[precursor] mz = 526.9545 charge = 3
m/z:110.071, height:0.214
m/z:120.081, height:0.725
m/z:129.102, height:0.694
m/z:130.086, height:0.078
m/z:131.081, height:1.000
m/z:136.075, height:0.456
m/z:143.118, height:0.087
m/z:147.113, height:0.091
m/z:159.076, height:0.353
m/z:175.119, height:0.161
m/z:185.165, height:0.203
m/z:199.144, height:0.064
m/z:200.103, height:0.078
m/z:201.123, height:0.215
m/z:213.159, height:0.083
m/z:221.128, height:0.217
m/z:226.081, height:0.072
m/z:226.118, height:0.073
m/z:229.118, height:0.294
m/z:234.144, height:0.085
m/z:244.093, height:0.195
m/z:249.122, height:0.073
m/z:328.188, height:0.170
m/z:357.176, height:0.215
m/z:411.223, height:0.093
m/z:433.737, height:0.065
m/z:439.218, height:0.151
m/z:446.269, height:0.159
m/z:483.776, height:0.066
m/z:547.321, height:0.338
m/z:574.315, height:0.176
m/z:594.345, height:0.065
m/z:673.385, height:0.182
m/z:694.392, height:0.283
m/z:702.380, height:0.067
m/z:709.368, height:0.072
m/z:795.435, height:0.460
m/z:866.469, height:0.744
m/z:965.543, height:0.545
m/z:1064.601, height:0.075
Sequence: SAQDLVVATFTGNKK
Probability correct: 0.99
Elemental formula: C69H115N19O23
Monoisotopic mass: 1577.8413 Da
Bonds covered: 9 of 14
Protein match: Nucleoid-associated protein SMU_394c (SMU_394c, Q8DVS3)
Stretches of unproven order: S1-A2, Q3-L5, G12-K14
Annotation: 147.113: y(1), 446.269: y(4), 547.321: y(5), 694.392: y(6), 795.435: y(7), 866.469: y(8), 433.737: y(8) 2+, 965.543: y(9), 1064.601: y(10), 159.076: b(2), 129.102: y(1)-H2O, 130.086: y(1)-NH3, 702.380: y(13)-NH3 2+, 131.081: a(2), 185.165: int. LV-CO, 199.144: int. VV, 200.103: int. AQ, 201.123: int. DL-CO, 213.159: int. LV, 221.128: int. TF-CO, 229.118: int. DL, 244.093: int. QD, 249.122: int. TF, 328.188: int. DLV, 357.176: int. QDL, 120.081: immonium F

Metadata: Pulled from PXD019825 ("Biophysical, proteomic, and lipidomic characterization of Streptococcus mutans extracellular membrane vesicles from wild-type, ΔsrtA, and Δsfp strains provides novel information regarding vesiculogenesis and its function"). Sample: Streptococcus mutans serotype C. Digestion: trypsin. Tandem mass spectra were obtained on Q Exactive HF.